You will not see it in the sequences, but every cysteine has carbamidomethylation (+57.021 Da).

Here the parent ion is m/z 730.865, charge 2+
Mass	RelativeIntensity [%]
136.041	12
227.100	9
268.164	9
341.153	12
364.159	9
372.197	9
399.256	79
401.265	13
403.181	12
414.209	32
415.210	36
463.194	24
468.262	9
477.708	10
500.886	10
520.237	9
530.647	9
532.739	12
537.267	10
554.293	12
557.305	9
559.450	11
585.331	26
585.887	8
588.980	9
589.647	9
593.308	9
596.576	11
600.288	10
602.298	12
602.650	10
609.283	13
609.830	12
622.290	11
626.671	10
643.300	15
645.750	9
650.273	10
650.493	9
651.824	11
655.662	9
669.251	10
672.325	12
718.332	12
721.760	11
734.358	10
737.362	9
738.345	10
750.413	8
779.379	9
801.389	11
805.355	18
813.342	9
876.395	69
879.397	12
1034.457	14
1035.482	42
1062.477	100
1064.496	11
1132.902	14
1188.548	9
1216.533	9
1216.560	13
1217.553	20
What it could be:
1) YHLPMYAWPGII - very likely, 90%
Modified residues: none
Calculated mass: 1459.7322 Da
Explained intensity: 39%
Cleavages seen: 5 of 11
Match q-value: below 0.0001
Precursor neutral mass: 1459.715 Da
Order taken from the database: Y1-L3, P4-Y6, P9-G10
Peak annotations: 1062.48 is b(8), 399.26 is y(4), 876.40 is b(7), 414.21 is b(3), 585.33 is y(5), 463.19 is internal-PMYA, 805.36 is b(6), 1216.56 is b(10), 403.18 is b(6)++, 268.16 is internal-PGI, 1188.55 is a(10)

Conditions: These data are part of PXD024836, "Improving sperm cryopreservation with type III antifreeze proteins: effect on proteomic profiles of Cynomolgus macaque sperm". The sample: organism: Macaca fascicularis; material: sperm. Protease used: trypsin. Instrument = timsTOF Pro.